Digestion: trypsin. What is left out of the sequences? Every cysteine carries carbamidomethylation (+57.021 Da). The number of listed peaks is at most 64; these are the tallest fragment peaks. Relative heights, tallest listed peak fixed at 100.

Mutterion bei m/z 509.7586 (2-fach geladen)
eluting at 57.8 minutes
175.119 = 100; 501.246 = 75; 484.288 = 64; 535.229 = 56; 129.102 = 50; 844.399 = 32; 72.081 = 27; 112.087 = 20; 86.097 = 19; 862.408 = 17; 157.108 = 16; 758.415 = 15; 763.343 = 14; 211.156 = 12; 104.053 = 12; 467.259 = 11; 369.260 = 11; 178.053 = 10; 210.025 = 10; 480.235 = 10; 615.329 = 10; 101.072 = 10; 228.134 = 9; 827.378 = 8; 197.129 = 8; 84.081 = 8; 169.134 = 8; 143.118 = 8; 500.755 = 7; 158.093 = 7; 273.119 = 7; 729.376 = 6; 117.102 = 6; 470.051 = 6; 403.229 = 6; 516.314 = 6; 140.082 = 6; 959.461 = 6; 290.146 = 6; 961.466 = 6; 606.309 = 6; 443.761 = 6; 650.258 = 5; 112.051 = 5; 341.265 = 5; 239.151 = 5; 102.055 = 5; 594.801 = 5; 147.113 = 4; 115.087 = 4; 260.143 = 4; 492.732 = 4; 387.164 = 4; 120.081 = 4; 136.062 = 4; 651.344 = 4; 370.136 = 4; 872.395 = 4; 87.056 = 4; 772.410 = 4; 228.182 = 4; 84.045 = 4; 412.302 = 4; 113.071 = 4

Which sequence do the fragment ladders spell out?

The neutral mass is 1017.503 Da for the 2+ precursor at m/z 509.7586.

y ladder, starting at 19.018 for water plus a proton, read from the C-terminus:
y1 175.119: +156.101 = R
y2 290.146: +115.027 = D
y4 535.229: +245.083 = maybe M + N; order not shown
y5 650.258: +115.029 = D
y6 763.343: +113.085 = L/I
y7 862.408: +99.065 = V
Whole peptide (MH+) minus the last y ion: 156.10 = R

b fragments, read from the N-terminus, starting with one proton (1.007):
b ion 369.260: +368.253 = a stretch that the mass alone does not identify
b ion 484.288: +115.028 = D
b ion 615.329: +131.041 = M
b ion 729.376: +114.047 = N
b ion 844.399: +115.023 = D
What is left from the last b ion to MH+ less water: 156.10 = R

Record: peptide RVLDMNDR, matched; mass 1017.503 Da, calculated. The masses do not tell L from I, so that choice is not read from the ladders.

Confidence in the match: 0.99
Ion assignments: 175.119 y1, 290.146 y2, 535.229 y4, 650.258 y5, 763.343 y6, 862.408 y7, 369.260 b3, 484.288 b4, 615.329 b5, 729.376 b6, 844.399 b7, 157.108 y1-H2O, 158.093 y1-NH3, 273.119 y2-NH3, 387.164 y3-NH3, 239.151 b2-NH3, 467.259 b4-NH3, 827.378 b7-NH3, 228.182 a2, 341.265 a3, 500.755 parent-H2O 2+, 501.246 parent-NH3 2+, 72.081 Imm-V, 86.097 Imm-L/I, 87.056 Imm-N, 104.053 Imm-M, 112.087 Imm-R-NH3